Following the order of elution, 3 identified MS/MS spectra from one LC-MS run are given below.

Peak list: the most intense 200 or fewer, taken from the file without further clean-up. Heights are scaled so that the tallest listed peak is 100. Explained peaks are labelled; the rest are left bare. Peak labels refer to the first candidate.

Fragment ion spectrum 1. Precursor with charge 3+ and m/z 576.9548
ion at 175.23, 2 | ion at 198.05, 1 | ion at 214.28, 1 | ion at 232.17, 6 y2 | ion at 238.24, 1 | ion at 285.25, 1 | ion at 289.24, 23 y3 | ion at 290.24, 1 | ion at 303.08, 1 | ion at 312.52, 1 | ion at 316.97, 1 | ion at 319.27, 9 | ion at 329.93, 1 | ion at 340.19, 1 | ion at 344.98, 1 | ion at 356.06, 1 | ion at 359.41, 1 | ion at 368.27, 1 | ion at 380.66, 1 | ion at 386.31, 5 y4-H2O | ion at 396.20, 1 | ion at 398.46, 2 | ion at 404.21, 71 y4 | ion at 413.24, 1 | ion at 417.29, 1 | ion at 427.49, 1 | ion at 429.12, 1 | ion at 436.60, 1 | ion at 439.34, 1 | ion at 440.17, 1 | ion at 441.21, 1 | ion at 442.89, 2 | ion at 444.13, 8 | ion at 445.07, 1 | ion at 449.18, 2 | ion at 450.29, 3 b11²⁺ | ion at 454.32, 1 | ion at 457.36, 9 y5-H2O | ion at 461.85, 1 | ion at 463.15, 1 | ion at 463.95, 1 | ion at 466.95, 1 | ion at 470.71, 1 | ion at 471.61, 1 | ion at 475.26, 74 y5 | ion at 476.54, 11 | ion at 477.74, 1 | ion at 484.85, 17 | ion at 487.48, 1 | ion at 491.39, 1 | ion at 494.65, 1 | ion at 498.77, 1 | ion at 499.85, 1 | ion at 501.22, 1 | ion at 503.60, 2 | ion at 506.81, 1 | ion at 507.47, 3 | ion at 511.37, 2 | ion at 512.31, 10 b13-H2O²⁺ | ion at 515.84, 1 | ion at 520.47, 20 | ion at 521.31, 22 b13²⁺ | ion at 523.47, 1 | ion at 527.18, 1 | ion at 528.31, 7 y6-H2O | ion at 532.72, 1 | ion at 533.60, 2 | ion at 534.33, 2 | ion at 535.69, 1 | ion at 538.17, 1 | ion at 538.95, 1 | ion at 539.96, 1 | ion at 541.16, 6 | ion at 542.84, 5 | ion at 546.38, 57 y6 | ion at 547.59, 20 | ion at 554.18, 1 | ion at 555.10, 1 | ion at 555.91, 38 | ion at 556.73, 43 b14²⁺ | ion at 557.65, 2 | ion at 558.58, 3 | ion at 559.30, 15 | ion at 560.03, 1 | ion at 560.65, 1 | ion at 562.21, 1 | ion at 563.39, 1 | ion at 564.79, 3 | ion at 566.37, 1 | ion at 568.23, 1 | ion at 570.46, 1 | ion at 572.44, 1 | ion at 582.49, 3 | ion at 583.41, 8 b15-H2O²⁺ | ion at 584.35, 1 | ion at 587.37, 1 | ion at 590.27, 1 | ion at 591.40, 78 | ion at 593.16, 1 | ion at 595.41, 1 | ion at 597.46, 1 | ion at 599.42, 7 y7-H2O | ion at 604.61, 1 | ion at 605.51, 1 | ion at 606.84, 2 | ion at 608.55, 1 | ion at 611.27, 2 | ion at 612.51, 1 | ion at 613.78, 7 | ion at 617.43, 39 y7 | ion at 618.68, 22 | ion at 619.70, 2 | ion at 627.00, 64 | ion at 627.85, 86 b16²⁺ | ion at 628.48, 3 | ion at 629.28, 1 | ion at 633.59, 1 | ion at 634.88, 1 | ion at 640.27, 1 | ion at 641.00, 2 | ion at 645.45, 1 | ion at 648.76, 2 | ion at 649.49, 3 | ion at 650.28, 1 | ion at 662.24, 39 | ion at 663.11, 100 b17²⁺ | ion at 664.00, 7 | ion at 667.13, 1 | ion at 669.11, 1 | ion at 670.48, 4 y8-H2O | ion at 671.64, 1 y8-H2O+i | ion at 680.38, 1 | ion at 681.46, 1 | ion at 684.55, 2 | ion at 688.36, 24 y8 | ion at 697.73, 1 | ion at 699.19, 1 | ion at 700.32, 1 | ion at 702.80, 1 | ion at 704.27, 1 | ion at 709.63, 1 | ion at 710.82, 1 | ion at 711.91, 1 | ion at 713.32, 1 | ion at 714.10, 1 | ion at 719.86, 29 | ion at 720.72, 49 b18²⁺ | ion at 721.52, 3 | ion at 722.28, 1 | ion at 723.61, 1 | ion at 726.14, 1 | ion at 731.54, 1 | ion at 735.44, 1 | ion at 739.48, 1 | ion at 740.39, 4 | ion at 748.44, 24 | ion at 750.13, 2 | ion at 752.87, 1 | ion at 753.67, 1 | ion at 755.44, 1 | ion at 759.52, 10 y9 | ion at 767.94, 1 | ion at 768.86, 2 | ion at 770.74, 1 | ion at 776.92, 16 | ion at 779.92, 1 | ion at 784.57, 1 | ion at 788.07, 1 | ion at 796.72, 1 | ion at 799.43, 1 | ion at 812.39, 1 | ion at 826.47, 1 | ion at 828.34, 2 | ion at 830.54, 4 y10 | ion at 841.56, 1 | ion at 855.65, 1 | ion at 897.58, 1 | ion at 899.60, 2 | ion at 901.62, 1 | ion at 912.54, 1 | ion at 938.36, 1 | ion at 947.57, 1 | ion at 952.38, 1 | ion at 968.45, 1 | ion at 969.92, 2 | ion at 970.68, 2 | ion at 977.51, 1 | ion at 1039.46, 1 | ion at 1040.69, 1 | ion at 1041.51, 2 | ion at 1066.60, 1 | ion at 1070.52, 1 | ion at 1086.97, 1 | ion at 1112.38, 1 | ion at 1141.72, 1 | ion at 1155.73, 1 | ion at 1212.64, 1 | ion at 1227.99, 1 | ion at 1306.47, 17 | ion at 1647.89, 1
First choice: GRGLGGDSGAAAAAAAADGGR - 0.99
Calculated mass: 1727.8299 Da
Intensity explained: 52%
Observed mass: 1727.843 Da

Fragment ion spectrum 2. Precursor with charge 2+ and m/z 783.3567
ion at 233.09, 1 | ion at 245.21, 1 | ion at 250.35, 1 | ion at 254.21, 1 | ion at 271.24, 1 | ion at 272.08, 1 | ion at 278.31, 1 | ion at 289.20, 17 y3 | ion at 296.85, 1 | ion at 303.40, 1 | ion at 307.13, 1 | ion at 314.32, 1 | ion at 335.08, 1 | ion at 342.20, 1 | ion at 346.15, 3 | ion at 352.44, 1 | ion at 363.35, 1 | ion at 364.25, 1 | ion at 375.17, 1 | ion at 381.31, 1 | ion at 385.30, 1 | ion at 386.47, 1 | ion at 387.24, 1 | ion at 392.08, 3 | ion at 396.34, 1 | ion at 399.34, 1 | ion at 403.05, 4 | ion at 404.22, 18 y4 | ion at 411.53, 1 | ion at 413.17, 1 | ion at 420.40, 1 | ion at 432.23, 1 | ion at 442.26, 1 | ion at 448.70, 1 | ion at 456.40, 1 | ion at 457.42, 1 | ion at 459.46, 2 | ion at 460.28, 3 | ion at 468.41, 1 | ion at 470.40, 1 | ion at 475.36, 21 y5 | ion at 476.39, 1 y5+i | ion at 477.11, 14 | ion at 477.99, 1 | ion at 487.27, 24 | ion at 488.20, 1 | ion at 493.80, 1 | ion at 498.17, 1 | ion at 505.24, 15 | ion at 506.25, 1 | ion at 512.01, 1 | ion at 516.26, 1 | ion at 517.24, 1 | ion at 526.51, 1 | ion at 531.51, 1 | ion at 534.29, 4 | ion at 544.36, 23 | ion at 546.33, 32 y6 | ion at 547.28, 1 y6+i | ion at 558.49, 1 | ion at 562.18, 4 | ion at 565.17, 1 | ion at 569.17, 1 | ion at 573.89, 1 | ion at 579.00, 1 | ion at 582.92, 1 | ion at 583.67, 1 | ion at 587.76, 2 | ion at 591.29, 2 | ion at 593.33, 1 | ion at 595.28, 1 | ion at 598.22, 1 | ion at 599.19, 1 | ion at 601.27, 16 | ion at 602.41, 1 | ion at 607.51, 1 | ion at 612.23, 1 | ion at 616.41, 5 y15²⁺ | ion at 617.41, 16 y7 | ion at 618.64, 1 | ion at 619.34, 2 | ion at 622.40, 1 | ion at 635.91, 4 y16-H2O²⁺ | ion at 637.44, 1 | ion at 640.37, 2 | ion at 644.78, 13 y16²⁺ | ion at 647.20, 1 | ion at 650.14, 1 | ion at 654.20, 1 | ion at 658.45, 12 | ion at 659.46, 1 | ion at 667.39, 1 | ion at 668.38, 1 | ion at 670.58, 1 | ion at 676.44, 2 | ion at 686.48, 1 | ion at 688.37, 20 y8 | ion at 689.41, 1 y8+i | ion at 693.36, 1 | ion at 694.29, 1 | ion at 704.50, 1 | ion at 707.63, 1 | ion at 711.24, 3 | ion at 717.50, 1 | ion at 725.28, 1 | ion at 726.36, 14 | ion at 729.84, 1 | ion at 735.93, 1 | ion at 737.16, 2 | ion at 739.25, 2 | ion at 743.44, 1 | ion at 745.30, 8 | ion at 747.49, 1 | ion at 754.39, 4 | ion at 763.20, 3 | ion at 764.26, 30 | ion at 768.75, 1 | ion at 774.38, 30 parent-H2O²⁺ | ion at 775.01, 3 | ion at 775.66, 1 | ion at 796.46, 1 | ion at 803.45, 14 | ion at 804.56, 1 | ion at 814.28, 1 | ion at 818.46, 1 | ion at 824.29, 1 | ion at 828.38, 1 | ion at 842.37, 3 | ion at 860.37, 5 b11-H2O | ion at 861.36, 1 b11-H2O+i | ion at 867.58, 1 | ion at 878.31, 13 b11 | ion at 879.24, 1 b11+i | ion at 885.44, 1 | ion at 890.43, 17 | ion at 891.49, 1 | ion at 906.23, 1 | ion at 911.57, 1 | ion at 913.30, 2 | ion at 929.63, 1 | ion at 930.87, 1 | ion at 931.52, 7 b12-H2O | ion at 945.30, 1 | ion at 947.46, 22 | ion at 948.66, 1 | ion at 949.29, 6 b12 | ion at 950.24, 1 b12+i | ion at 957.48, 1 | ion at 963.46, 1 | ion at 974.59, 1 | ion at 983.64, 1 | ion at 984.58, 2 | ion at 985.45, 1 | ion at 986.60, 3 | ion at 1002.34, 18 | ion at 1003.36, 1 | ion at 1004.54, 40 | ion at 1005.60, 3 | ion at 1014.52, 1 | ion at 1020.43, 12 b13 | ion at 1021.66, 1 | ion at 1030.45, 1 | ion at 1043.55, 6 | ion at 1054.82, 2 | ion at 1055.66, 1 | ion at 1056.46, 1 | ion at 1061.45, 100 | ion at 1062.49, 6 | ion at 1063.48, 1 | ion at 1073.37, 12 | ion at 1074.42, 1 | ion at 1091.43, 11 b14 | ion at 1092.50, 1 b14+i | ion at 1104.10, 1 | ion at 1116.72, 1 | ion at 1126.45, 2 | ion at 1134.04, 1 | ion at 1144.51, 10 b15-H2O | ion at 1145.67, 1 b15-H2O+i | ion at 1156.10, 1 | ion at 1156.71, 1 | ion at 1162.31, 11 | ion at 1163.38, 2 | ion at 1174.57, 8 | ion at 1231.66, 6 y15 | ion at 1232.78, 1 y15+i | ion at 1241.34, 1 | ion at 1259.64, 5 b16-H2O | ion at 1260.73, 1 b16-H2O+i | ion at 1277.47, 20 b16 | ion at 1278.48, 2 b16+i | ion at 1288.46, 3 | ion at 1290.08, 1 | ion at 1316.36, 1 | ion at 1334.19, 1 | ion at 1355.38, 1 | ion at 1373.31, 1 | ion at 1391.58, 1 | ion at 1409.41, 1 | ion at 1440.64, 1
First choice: GYGGDSGAAAAAAAADGGR - 0.90
Calculated mass: 1564.6866 Da
Intensity explained: 33%
Source protein: Major ampullate spidroin 3C variant 1 (MaSp3C1, A0A8X7BMM6)
Species: Trichonephila clavipes
Observed mass: 1564.699 Da

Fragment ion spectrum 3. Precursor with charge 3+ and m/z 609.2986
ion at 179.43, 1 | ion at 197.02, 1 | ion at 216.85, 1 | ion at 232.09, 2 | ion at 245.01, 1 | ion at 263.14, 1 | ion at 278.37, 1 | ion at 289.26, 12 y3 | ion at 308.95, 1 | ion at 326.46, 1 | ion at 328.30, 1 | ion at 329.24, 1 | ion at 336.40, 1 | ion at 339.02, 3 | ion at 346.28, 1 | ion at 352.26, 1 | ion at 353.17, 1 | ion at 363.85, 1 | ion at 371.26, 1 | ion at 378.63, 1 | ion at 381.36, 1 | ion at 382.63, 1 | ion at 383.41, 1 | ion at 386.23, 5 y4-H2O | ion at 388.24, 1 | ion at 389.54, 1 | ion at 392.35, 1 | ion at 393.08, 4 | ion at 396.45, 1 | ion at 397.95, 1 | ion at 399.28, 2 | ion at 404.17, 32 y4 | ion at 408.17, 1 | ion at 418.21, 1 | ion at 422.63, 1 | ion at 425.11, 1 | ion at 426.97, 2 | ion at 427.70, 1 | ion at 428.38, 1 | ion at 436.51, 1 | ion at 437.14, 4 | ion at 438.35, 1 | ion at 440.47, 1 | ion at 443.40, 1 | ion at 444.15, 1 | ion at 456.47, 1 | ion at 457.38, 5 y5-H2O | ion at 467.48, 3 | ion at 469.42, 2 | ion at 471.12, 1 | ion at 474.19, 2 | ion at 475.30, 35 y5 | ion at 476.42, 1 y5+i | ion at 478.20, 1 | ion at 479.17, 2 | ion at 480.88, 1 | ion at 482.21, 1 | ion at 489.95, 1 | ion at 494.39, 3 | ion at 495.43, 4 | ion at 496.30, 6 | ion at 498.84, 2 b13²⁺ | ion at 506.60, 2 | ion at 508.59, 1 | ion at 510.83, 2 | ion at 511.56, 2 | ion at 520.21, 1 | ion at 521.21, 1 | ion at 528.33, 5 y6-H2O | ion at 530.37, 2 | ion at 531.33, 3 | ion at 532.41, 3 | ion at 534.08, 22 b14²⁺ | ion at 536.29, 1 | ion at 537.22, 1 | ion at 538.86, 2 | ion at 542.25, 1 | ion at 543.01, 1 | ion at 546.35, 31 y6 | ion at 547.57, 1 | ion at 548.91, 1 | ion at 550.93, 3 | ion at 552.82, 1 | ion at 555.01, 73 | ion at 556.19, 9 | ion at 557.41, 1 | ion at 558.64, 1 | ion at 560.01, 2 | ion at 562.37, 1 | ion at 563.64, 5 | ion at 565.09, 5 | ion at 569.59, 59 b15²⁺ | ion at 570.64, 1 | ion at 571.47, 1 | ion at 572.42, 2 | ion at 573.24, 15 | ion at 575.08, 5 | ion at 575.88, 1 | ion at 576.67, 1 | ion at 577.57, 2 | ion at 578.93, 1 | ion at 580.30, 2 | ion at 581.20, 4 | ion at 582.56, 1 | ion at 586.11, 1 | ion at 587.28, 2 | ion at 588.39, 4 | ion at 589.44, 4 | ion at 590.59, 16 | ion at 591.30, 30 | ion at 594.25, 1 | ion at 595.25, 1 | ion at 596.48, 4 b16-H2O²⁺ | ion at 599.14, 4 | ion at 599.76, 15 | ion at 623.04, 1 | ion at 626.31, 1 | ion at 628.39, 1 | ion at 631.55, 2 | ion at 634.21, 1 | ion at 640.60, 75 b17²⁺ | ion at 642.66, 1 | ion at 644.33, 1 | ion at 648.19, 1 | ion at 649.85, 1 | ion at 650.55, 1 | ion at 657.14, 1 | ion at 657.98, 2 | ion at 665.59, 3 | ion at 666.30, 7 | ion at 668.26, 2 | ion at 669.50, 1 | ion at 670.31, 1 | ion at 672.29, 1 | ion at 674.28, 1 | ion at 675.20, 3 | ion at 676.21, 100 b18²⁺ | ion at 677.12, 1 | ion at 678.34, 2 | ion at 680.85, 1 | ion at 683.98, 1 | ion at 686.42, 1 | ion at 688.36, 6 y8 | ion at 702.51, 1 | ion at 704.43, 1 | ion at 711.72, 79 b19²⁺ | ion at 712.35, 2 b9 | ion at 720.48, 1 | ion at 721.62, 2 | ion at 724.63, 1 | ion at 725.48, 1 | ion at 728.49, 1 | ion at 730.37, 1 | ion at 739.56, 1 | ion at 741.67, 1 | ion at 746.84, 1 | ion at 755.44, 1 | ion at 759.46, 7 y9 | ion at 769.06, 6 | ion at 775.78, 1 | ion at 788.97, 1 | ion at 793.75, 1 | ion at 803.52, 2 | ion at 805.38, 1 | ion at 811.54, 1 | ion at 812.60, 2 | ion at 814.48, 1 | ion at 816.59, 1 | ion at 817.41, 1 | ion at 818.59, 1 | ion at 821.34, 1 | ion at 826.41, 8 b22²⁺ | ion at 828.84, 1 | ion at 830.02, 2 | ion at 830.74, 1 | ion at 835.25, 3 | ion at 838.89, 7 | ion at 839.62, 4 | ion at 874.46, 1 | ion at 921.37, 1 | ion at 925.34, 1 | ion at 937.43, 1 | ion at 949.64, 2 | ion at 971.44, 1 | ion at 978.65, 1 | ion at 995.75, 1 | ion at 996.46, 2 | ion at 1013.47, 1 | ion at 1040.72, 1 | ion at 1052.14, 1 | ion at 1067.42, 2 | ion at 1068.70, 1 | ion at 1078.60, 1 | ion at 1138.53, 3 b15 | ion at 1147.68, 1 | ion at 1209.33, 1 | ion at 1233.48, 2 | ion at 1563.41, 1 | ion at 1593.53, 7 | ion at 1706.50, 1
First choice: LGPGGESGGAAAAAAAAAADGGR - 0.99
Calculated mass: 1824.8715 Da
Intensity explained: 54%
Observed mass: 1824.874 Da

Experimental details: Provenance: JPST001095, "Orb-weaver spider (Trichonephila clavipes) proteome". The sample analysed here came from Trichonephila clavipes. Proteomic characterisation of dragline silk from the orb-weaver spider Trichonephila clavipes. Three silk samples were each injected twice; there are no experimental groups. The sample: material: dragline silk. enzyme=trypsin. Measurements were performed with LTQ Orbitrap as the instrument. MS2 resolution: low (0.5 m/z tolerance).